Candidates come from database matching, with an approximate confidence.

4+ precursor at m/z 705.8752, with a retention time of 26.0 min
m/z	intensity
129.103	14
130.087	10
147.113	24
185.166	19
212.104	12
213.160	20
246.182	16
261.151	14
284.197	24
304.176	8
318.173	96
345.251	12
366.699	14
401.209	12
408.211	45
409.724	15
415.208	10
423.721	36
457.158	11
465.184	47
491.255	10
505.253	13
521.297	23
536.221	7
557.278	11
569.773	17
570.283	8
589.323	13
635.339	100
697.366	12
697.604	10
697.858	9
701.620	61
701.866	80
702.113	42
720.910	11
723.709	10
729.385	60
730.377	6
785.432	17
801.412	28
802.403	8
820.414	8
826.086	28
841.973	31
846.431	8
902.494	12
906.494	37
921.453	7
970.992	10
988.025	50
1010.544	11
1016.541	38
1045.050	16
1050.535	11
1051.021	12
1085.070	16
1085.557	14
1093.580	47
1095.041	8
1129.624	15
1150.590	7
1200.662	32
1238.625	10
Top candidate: RNHLNPNYELEKLREIPDEDVVK (0.99)
Monoisotopic mass: 2819.4566 Da
Precursor error: +5.3 ppm
Matched intensity: 71%
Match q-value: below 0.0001
From protein: Methyl-coenzyme M reductase subunit gamma (mcrG, Q6LWZ6)
Position in protein: 19-41
Taxon: Methanococcus maripaludis
Observed mass: 2819.472 Da
Stretches of unproven order: R1-H3, K12-I16, P17-D18, E19-D20
Identified fragments:
129.103 y1-H2O
130.087 y1-NH3
147.113 y1
212.104 int(NP)
246.182 y2
261.151 b4²⁺
318.173 b5²⁺
345.251 y3
366.699 b6²⁺
401.209 y7²⁺
408.211 b3
415.208 b7-NH3²⁺
423.721 b7²⁺
457.158 int(PDED)
505.253 b8²⁺
521.297 b4
569.773 b9²⁺
589.323 y5
635.339 b5
701.620 prec-NH3⁴⁺
701.866 prec-NH3⁴⁺ isotope
702.113 prec-NH3⁴⁺ 2nd isotope
720.910 y12²⁺
729.385 y18³⁺
785.432 y13²⁺
826.086 b20³⁺
841.973 y14²⁺
846.431 b7
906.494 y15²⁺
988.025 y16²⁺
1010.544 b16²⁺
1045.050 y17²⁺
1085.070 y18-NH3²⁺
1093.580 y18²⁺
1150.590 y19²⁺
1238.625 b20²⁺

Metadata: The study covers Nitratidesulfovibrio vulgaris str. Hildenborough and Methanococcus maripaludis S2. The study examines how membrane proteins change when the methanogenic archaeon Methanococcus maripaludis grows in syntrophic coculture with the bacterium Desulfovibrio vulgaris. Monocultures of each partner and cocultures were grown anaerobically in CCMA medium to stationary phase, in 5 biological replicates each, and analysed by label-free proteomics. Sample conditions: treatment: monoculture; material: whole cells; medium: CCMA medium, anaerobic, 37 °C; time: stationary phase. Proteolytic enzyme: trypsin. Fragmentation: HCD; instrument: Orbitrap Exploris 480.